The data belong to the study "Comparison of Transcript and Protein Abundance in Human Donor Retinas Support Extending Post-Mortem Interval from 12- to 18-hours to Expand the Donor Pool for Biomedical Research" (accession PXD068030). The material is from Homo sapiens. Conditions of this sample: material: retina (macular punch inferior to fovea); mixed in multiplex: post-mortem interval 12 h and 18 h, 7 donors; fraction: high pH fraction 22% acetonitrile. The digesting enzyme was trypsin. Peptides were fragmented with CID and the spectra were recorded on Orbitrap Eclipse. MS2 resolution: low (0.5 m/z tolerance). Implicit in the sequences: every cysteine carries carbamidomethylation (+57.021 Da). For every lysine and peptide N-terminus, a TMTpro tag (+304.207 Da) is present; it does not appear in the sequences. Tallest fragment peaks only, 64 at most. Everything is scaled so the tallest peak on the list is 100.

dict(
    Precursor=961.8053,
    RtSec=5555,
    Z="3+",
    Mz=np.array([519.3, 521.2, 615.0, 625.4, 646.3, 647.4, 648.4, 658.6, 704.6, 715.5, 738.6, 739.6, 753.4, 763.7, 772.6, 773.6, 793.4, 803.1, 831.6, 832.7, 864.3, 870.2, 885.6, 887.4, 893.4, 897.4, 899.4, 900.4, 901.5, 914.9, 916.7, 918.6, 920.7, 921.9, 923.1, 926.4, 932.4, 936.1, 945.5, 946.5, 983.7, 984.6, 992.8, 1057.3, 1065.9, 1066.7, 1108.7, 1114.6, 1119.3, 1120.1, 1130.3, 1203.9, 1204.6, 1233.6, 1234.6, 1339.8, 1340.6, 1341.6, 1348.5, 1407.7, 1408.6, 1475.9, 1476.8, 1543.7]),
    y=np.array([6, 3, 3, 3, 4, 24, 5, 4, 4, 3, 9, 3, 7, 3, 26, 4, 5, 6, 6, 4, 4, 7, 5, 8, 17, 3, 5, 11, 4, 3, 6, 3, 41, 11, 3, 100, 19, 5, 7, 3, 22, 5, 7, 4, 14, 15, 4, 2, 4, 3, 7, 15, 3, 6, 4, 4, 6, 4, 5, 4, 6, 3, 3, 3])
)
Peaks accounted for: 519.3 (b(2)) | 625.4 (y(6)) | 647.4 (b(3)) | 648.4 (b(3) isotope) | 753.4 (y(7)) | 772.6 (b(12)^2) | 831.6 (b(5)) | 832.7 (b(5) isotope) | 885.6 (b(14)^2) | 900.4 (y(8)) | 901.5 (y(8) isotope) | 936.1 (b(15)^2) | 945.5 (b(6)) | 946.5 (b(6) isotope) | 983.7 (b(16)-H2O^2) | 1065.9 (b(17)^2) | 1114.6 (y(10)) | 1130.3 (b(18)^2) | 1203.9 (b(19)^2) | 1340.6 (y(12)) | 1341.6 (y(12) isotope) | 1543.7 (b(12))
Peptide: TLQPSNPADSNNPETLFQFSDSVA - 90%
Modified residues: only the fixed ones | Elemental formula: C119[13C]7H192N30[15N]2O45 | Backbone bonds with an ion: 11 of 23 | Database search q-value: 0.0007 | Organism: Homo sapiens | Order not fixed by the main ion series: T1-L2, P4-S5, P7-N12, P13-E14, S20-A24